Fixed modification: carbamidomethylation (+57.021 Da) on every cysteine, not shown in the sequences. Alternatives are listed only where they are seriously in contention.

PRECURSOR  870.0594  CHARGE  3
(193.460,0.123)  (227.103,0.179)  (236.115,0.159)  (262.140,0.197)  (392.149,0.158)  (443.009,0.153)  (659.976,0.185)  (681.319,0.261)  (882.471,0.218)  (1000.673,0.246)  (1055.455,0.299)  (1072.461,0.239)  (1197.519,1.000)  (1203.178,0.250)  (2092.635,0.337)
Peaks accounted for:
- y2, 262.140
- y9, 1197.519
- b7, 681.319
- b10, 1072.461
- b10-17, 1055.455
- internal PE, 227.103
Peptide: QGHSATVFEDPELSDWQQYQDK 60% / anything else 40%

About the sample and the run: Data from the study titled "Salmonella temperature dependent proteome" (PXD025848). Sample from Salmonella enterica subsp. enterica serovar Typhimurium str. 14028S. Conditions of this sample: strain: 14028s (NCTC 12023); genotype: wild type; material: whole cell lysate; treatment: growth temperature 20 °C; medium: LB medium. Enzymatic digestion was performed using trypsin. MS/MS acquired on Q Exactive.